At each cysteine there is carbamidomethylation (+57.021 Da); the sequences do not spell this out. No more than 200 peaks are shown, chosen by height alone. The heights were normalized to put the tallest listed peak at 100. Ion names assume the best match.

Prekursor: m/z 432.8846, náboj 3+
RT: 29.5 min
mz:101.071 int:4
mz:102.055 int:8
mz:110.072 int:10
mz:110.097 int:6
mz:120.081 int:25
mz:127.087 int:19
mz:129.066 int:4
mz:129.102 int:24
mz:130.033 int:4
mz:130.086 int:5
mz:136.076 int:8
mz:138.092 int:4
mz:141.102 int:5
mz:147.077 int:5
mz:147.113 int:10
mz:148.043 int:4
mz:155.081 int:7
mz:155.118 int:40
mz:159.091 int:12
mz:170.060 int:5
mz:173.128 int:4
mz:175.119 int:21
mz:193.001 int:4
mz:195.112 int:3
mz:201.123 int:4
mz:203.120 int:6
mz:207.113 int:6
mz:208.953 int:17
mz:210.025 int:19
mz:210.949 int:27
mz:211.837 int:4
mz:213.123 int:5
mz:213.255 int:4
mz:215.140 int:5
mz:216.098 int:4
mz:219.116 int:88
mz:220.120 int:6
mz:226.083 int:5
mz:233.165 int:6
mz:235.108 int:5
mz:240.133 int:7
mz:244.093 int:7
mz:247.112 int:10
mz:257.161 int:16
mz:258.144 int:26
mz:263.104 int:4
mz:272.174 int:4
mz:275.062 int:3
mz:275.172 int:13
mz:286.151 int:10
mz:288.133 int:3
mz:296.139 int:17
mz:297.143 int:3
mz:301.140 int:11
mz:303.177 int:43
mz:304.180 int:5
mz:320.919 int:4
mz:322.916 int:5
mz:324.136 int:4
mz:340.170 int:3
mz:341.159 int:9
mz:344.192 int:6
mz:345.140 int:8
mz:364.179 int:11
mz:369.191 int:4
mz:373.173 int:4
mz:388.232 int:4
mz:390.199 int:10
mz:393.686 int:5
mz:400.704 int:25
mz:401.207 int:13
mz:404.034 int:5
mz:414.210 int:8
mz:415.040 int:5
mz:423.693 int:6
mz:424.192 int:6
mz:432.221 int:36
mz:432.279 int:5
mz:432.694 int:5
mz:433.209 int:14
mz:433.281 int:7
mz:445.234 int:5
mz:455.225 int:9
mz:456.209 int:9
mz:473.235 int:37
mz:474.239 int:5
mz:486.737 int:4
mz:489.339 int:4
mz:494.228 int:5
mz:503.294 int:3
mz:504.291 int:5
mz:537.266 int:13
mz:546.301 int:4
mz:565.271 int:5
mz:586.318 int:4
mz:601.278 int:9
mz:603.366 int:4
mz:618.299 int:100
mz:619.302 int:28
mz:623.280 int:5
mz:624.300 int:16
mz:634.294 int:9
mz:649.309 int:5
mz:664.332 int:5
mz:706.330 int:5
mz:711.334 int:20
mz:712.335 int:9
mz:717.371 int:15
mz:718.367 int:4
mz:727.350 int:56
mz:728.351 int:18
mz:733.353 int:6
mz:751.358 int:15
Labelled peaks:
- 147.113: y1+ +K
- 275.172: y2+ +Q
- 138.092: y2++
- 390.199: y3+ +D
- 537.266: y4+ +F
- 624.300: y5+ +S
- 711.334: y6+ +S
- 344.192: b3+ +KTN
- 473.235: b4+ +E
- 586.318: b5+ +L
- 129.102: y1-H2O+
- 130.086: y1-NH3+
- 257.161: y2-H2O+
- 258.144: y2-NH3+
- 373.173: y3-NH3+
- 213.123: b2-NH3+
- 455.225: b4-H2O+
- 456.209: b4-NH3+
- 101.071: immonium Q
- 102.055: immonium E
- 120.081: immonium F
- 474.239: b4+ iso1
- 712.335: y6+ iso1
Putative peptide: KTNELSSFDQK
Match probability: 0.99
Elemental formula: C55H89N15O21 | Calculated mass: 1295.6357 Da | Explained intensity: 22% | Bond coverage: 8 of 10 | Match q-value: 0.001 | Order not fixed by the main ion series: K1-N3

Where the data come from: The digesting enzyme was trypsin.